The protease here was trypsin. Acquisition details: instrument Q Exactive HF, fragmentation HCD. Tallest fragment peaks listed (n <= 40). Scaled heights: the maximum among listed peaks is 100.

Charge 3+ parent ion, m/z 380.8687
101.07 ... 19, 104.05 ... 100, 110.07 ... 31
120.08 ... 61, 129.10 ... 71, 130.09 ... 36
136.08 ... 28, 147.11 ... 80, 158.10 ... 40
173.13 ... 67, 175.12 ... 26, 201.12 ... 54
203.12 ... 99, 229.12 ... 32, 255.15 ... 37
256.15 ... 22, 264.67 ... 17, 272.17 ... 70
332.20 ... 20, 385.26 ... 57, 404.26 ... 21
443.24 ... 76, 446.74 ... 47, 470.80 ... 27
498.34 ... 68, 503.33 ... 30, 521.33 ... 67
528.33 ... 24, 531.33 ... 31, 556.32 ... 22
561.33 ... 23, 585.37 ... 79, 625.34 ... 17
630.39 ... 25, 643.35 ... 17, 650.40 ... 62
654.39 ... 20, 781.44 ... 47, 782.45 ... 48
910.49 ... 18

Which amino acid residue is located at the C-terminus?
Lysine [K].

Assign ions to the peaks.
104.05	M immonium
120.08	F immonium
129.10	y1-H2O
130.09	y1-NH3
147.11	y1
203.12	a2
404.26	y3
446.74	y7-H2O 2+
503.33	y4
650.40	y5
781.44	y6
910.49	y7

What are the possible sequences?
MVEMFVRTK
P(correct): 0.99
Further peaks fit a co-eluting peptide: GRTQLSLLPR (3+, m/z 380.90): y1 175.12, y2 272.17, y3 385.26, b4 443.24, y4 498.34, b5 556.32, y5 585.37, b6 643.35